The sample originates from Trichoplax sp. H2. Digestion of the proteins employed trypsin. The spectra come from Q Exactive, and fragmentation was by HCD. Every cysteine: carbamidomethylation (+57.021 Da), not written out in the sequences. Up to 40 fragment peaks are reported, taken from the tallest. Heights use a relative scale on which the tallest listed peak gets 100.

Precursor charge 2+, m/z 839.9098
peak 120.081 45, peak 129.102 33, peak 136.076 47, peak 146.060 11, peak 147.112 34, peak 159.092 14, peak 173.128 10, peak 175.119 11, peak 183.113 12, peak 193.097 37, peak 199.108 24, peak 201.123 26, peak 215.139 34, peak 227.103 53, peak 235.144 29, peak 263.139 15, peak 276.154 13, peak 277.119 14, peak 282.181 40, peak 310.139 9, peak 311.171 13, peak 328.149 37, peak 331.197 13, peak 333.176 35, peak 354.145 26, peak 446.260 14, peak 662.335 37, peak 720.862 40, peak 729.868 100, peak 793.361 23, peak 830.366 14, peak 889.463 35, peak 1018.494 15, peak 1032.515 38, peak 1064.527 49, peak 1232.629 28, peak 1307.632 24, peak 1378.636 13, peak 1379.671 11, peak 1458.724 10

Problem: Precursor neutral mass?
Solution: 1677.805 Da. Working: subtract the proton mass 1.00728 from the m/z, then multiply by 2.

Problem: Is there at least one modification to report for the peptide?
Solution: No.

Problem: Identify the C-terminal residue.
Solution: Lysine (K).

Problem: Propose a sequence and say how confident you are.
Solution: GYPETLENLSEIGEK
Conf.: 99%

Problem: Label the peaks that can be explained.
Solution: y(1) at 147.112, y(2) at 276.154, y(3) at 333.176, y(4) at 446.260, y(6) at 662.335, y(8) at 889.463, y(9) at 1018.494, y(11) at 1232.629, y(13) at 1458.724, y(13)++ at 729.868, y(1)-H2O at 129.102, y(13)-H2O++ at 720.862, a(2) at 193.097, LS-CO internal at 173.128, LS-H2O internal at 183.113, PE-CO internal at 199.108, LS internal at 201.123, TL internal at 215.139, PE internal at 227.103, PET-H2O internal at 310.139, PET internal at 328.149, immonium Y at 136.076

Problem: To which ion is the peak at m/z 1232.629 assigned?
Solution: The peak at m/z 1232.629 is assigned to y(11), which represents the last 11 residues (TLENLSEIGEK), charge 1+.

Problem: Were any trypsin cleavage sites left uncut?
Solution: Zero missed sites.

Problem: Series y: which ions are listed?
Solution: y1, y2, y3, y4, y6, y8, y9, y11 and y13.

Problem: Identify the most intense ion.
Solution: The peak at m/z 729.868 is y(13)++: the last 13 residues (PETLENLSEIGEK), charge 2+.